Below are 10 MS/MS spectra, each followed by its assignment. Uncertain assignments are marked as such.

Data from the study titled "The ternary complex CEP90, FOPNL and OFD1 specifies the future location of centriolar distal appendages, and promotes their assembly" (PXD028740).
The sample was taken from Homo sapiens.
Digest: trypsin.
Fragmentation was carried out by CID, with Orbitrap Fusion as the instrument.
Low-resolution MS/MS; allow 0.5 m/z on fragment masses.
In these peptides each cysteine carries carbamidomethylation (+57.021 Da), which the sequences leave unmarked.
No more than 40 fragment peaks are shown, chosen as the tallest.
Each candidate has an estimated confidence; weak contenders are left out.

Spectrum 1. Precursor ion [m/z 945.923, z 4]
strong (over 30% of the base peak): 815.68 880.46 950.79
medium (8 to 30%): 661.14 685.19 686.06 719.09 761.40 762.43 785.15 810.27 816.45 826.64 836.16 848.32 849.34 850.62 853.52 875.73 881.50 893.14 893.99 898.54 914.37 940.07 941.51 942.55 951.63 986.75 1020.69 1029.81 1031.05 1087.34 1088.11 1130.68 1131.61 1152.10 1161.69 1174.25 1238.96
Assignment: AEKPMDNSESSEESSDSADSEEAPAAMTAAQAKPALK (0.90)
Monoisotopic mass: 3779.6626 Da
Measured neutral mass: 3779.663 Da
Order not shown by the fragments: A1-E12, S17-A18, S20-E21, E22-A29, A30-K37
Peak labels:
y19 2+: 950.79
y9-NH3: 880.46
y16 2+: 785.15
y21 2+: 1029.81
y24 2+: 1174.25
y22 2+: 1087.34
y18 2+: 893.14
y23 2+: 1130.68
y9-NH3 isotope: 881.50
y25 2+: 1238.96
y8: 826.64
b14 2+: 761.40

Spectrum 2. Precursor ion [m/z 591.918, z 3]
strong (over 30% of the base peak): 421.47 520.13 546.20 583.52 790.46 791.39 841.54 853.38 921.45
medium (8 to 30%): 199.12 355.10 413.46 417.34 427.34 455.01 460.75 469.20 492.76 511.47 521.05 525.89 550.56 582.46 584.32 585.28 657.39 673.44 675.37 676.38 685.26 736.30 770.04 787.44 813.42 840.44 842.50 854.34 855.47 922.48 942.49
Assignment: GDLM(ox)HDPAMDEELER (0.90)
Monoisotopic mass: 1772.7346 Da
Measured neutral mass: 1772.732 Da
Order not shown by the fragments: G1-D6, P7-A8, L13-R15
Peak labels:
y6: 790.46
b8: 853.38
y7: 921.45
y4: 546.20
y6 isotope: 791.39
b8 isotope: 854.34
y7 isotope: 922.48
b8 2+: 427.34
b6: 685.26
y5: 675.37
b10 2+: 550.56
y3: 417.34
y5-H2O: 657.39
b9 2+: 492.76

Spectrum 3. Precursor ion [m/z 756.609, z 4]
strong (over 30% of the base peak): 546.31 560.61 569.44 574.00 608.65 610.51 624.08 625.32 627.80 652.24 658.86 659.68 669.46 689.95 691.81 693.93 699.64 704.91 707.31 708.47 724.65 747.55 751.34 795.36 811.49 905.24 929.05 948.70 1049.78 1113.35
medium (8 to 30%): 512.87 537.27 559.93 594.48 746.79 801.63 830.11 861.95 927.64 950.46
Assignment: LAALALASSENSSSTPEECEEMSEKPKK (0.60)
Measured neutral mass: 3022.407 Da
Peak labels:
b16 2+: 751.34
y16 2+: 948.70
y19 2+: 1113.35
b14 2+: 652.24
y15 2+: 905.24
b10: 927.64

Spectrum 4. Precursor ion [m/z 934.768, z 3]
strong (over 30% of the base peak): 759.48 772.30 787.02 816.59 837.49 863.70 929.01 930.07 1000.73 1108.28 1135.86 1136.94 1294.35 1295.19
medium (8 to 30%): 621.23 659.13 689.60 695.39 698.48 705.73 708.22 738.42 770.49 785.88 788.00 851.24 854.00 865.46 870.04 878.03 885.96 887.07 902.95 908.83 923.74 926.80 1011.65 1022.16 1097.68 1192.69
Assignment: SQSDDGPIM(ox)WVRPGEQMIPTADMPK (0.75) / SQSDDGPIMWVRPGEQM(ox)IPTADMPK (0.15)
Positional isomers that this scan does not fully resolve.
Measured neutral mass: 2801.282 Da
Peak labels (top candidate):
y23 2+: 1294.35
y20 2+: 1135.86
y7: 759.48
b14 2+: 772.30
y13 2+: 708.22
y12 2+ or a7: 659.13
y14 2+: 785.88
y19 3+: 738.42

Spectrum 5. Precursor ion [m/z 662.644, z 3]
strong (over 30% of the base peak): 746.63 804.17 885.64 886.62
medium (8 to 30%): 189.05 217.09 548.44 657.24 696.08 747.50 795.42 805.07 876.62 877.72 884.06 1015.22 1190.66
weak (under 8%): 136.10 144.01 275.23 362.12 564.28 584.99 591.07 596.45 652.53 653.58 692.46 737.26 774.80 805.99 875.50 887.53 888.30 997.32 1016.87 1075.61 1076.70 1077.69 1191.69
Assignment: DTYDTSIDSLEENLDKK (0.99)
Monoisotopic mass: 1984.9113 Da
Measured neutral mass: 1984.910 Da
Order not shown by the fragments: D1-T2, S9-L10, E11-D15
Peak labels:
y15 2+: 885.64
y14 2+: 804.17
y13 2+: 746.63
y12 2+: 696.08
a2: 189.05
y15-H2O 2+: 876.62
b2: 217.09
y10: 1190.66
Imm-Y: 136.10
y11 2+: 652.53
y9: 1075.61
y7: 875.50
y2: 275.23
y10 isotope: 1191.69
b3-H2O: 362.12

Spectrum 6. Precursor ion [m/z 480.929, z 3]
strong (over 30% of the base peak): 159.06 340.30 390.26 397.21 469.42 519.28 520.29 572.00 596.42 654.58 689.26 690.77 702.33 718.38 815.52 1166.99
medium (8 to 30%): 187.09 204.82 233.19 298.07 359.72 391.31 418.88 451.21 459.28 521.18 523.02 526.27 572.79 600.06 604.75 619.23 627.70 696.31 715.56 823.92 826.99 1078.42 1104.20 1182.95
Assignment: DALPELLGLEAGSR (0.90)
Monoisotopic mass: 1439.7620 Da
Measured neutral mass: 1439.765 Da
Order not shown by the fragments: D1-A2, L3-P4, G8-L9, A11-R14
Peak labels:
y7: 689.26
y5: 519.28
b4: 397.21
y4: 390.26
a2: 159.06
b2: 187.09
b5: 526.27
y12 2+: 627.70
y10 2+: 523.02

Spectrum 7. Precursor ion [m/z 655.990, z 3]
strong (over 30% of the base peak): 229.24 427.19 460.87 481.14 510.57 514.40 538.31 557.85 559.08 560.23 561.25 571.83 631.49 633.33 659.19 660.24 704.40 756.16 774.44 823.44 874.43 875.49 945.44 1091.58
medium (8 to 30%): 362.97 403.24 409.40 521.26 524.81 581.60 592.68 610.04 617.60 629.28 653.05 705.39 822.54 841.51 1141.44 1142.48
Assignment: VSFADPIYQAGLADDIDR (0.90)
Monoisotopic mass: 1964.9480 Da
Measured neutral mass: 1964.948 Da
Order not shown by the fragments: V1-Q9, I16-R18
Peak labels:
y8: 874.43
y5: 633.33
y6: 704.40
y9: 945.44
y8 isotope: 875.49
y7 2+: 409.40
y11-H2O 2+: 610.04
y3: 403.24

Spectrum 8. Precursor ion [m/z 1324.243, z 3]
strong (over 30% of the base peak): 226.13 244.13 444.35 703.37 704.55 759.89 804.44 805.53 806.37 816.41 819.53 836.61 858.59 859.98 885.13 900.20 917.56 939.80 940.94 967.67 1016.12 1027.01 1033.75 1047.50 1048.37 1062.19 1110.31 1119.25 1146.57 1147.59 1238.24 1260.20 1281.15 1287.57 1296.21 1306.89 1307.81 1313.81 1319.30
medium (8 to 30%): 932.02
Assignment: YVESDDEKPLDDETVNEDASNENSENDITMQSLPK (0.60)
Measured neutral mass: 3969.707 Da
Peak labels:
y2: 244.13
y7: 804.44
b18 2+: 1047.50
y10: 1146.57
y6: 703.37
y17 2+: 939.80
y8: 917.56
y4: 444.35
y2-H2O: 226.13

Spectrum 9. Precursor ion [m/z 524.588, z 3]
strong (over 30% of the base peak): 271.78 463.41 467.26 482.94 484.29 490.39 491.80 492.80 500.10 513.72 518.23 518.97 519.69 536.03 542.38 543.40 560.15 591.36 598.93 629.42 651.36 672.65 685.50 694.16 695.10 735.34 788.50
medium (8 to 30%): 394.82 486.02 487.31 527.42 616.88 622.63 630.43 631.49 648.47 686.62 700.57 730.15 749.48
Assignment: EVLCPESQSPNGVR (0.90)
Monoisotopic mass: 1570.7410 Da
Measured neutral mass: 1570.742 Da
Order not shown by the fragments: E1-V2, L3-C4, E6-Q8, P10-R14
Peak labels:
precursor-H2O 3+: 518.97
y5: 542.38
y6: 629.42
y10 2+: 536.03
y12 2+: 672.65
y6 isotope: 630.43
y9 2+: 487.31

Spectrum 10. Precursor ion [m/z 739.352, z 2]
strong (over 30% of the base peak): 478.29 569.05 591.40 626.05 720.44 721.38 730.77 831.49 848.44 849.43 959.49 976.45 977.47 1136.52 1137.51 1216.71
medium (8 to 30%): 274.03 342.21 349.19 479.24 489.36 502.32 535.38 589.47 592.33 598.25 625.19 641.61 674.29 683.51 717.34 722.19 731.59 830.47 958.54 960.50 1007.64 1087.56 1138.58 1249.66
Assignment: LDLCQQEIESSR (0.99)
Monoisotopic mass: 1476.6879 Da
Measured neutral mass: 1476.689 Da
Order not shown by the fragments: L1-D2, S11-R12
Peak labels:
y8: 976.45
y7: 848.44
y9: 1136.52
y6: 720.44
y8 isotope: 977.47
y4: 478.29
y9 2+: 569.05
y7 isotope: 849.43
y8-NH3: 959.49
y5: 591.40
b10: 1216.71
y6 isotope: 721.38
precursor-H2O 2+: 730.77
y10 2+: 625.19
y3: 349.19
y7-H2O: 830.47
y8-NH3 isotope: 960.50
y10: 1249.66
b4: 502.32
y8-H2O: 958.54
y4 isotope: 479.24
b3: 342.21